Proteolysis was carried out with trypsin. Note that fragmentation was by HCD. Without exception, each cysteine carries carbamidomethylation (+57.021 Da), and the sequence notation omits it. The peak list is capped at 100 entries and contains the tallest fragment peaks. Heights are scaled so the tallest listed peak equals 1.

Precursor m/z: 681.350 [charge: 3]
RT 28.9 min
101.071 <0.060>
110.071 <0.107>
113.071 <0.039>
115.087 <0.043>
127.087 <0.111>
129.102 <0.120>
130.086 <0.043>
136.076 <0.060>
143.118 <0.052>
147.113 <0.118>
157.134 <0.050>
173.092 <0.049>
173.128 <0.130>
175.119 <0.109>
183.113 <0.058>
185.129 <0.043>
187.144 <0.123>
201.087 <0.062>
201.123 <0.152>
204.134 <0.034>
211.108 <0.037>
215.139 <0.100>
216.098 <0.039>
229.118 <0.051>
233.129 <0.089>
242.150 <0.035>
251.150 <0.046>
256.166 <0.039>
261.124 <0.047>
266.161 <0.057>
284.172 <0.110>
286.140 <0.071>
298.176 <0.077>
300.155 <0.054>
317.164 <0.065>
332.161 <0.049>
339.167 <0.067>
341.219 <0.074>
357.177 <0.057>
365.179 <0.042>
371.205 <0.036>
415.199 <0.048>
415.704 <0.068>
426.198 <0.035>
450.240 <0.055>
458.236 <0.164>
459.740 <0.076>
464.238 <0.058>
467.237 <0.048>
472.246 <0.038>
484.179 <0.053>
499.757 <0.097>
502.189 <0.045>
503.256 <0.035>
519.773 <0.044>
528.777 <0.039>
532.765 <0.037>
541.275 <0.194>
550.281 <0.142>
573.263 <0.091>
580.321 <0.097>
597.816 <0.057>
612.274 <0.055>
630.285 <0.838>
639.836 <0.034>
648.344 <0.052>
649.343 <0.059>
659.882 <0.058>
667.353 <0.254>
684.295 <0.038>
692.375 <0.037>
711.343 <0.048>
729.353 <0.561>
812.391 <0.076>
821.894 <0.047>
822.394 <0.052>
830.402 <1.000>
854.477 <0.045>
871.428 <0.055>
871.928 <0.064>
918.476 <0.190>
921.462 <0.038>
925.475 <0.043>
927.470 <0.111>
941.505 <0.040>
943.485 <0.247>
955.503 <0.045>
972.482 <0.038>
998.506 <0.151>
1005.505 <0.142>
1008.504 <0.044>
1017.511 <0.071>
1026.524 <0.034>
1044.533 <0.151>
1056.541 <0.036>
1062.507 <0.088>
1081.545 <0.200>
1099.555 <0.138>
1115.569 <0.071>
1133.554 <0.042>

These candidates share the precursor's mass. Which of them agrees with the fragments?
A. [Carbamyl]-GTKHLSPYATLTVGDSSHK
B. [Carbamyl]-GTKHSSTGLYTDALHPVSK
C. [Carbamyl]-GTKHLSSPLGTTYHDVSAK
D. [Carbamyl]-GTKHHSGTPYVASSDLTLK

The answer is A. Matched b and y ions: 23 for A, 2 for B, 4 for C and 2 for D.

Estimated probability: 99%
Explained peaks: [(147.113, "y_1 +K"), (284.172, "y_2 +H"), (371.205, "y_3 +S"), (458.236, "y_4 +S"), (573.263, "y_5 +D"), (630.285, "y_6 +G"), (729.353, "y_7 +V"), (365.179, "y_7(2+)"), (830.402, "y_8 +T"), (415.704, "y_8(2+)"), (943.485, "y_9 +L"), (472.246, "y_9(2+)"), (1044.533, "y_10 +T"), (1115.569, "y_11 +A"), (467.237, "b_4"), (580.321, "b_5 +L"), (667.353, "b_6 +S"), (927.470, "b_8 +PY"), (464.238, "b_8(2+)"), (998.506, "b_9 +A"), (499.757, "b_9(2+)"), (1099.555, "b_10 +T"), (550.281, "b_10(2+)"), (129.102, "y_1-H2O"), (130.086, "y_1-NH3"), (266.161, "y_2-H2O"), (612.274, "y_6-H2O"), (711.343, "y_7-H2O"), (812.391, "y_8-H2O"), (925.475, "y_9-H2O"), (1026.524, "y_10-H2O"), (649.343, "b_6-H2O"), (1081.545, "b_10-H2O"), (541.275, "b_10-H2O(2+)"), (597.816, "b_11-H2O(2+)"), (648.344, "b_12-H2O(2+)"), (871.428, "b_17-NH3(2+)"), (173.092, "int. AT"), (173.128, "int. LS-CO"), (183.113, "int. LS-H2O"), (187.144, "int. TL-CO"), (201.123, "int. LS"), (215.139, "int. TL"), (233.129, "int. PY-CO"), (251.150, "int. HL"), (261.124, "int. PY"), (298.176, "int. LSP"), (332.161, "int. PYA"), (110.071, "immonium H"), (136.076, "immonium Y"), (871.928, "b_17-NH3(2+) isotope")]